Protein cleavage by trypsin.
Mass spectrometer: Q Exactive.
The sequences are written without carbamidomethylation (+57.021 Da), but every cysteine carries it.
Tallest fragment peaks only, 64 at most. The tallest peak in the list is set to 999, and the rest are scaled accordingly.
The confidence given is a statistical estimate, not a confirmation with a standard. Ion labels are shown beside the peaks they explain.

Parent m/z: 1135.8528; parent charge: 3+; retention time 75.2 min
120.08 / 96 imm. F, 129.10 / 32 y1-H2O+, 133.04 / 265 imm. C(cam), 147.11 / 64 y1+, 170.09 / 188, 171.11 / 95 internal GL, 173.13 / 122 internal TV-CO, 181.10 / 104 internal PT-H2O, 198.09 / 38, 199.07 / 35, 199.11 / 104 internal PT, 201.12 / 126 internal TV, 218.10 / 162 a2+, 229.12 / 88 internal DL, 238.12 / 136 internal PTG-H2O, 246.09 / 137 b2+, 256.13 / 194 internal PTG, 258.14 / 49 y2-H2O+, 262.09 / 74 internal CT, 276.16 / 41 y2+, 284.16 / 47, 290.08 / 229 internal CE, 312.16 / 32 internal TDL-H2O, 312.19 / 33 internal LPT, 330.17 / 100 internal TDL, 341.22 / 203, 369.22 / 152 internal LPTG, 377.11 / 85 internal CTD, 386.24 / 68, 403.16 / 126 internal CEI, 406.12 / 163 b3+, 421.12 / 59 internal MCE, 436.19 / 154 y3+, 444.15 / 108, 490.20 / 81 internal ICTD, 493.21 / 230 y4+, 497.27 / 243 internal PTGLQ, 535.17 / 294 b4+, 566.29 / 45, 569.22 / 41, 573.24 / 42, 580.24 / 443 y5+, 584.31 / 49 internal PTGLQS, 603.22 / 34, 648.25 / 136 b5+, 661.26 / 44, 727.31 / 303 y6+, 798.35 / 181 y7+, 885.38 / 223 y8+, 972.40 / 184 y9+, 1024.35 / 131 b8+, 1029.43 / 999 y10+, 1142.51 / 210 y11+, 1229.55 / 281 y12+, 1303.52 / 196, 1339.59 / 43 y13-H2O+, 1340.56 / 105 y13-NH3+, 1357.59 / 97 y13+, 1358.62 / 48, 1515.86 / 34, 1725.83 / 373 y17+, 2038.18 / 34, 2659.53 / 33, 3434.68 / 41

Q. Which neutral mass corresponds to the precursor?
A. 3404.537 Da. Working: subtract the proton mass 1.00728 from the m/z, then multiply by 3.

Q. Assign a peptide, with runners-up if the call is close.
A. NMCEICTDLTTVELPTGLQSIGSSAFSGCEK
Estimated probability: 99%

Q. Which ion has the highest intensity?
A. m/z 1029.43 is assigned as y10+, that is, the last 10 residues (GSSAFSGCEK), charge 1+.

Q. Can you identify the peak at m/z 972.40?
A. The peak at m/z 972.40 is the ion y9+, which here means the last 9 residues (SSAFSGCEK), charge 1+.

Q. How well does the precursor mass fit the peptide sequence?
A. With a calculated m/z of 1135.8488, the error comes to +3.6 ppm.